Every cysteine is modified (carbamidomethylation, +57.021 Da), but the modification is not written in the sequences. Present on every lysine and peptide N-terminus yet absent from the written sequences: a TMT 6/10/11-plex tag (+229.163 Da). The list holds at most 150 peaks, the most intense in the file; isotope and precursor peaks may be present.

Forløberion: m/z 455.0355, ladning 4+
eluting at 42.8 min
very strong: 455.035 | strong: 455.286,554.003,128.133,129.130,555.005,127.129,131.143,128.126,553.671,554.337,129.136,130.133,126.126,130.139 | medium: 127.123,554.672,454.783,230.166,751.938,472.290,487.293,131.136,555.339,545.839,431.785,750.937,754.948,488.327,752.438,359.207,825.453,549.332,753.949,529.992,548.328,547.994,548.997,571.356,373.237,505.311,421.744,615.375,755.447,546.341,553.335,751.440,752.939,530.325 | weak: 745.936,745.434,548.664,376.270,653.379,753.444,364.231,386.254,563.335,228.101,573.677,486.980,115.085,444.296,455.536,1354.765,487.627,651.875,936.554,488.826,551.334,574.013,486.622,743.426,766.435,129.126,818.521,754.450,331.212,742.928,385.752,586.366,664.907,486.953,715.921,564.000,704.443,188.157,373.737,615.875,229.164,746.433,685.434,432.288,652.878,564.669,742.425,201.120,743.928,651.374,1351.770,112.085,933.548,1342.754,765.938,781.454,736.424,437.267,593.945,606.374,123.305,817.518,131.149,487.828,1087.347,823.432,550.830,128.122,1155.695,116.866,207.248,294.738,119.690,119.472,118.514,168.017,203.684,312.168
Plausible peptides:
  EIVRDIKEK (0.99)
Modified residues: only the fixed ones
Precursor error: -14.4 ppm
Matched intensity: 55%
Backbone bonds with an ion: 8 of 8
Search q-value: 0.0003
Observed mass: 1816.113 Da
Order not fixed by the main ion series: none
Labelled peaks:
* 376.270 = y1
* 505.311 = y2
* 431.785 = y3++
* 488.327 = y4++
* 545.839 = y5++
* 486.980 = y8+++
* 359.207 = b1
* 472.290 = b2
* 571.356 = b3
* 364.231 = b4++
* 421.744 = b5++
* 615.375 = y6-NH3++
* 664.907 = y7-NH3++
* 825.453 = b5-NH3
* 331.212 = a1
* 444.296 = a2
* 455.035 = precursor++++
* 606.374 = precursor+++
* 586.366 = internal-DIK
* 112.085 = Imm-R-NH3
* 230.166 = cleaved tag
* 126.126 = reporter
* 127.123 = reporter
* 127.129 = reporter
* 128.122 = reporter
* 128.126 = reporter
* 128.133 = reporter
* 129.126 = reporter
* 129.130 = reporter
* 129.136 = reporter
* 130.133 = reporter
* 130.139 = reporter
* 131.136 = reporter
* 131.143 = reporter
* 131.149 = reporter
* 432.288 = y3++ isotope
* 455.286 = precursor++++ isotope
* 455.536 = precursor++++ 2nd isotope
* 488.826 = y4++ isotope
* 546.341 = y5++ isotope
* 615.875 = y6-NH3++ isotope

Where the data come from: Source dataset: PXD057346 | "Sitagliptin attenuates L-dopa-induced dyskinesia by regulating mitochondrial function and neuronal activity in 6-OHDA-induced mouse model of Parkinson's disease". Sample source (organism): Mus musculus. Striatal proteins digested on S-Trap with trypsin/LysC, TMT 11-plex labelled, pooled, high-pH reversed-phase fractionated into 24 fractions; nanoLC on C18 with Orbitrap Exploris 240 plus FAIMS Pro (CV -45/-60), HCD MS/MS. Recorded for this sample: run type: fraction series; material: striatum; mixed conditions: vehicle + L-dopa and sitagliptin + L-dopa; fraction: fraction 09. Proteolysis: trypsin. The instrument was Orbitrap Exploris 240, and the fragmentation method was HCD.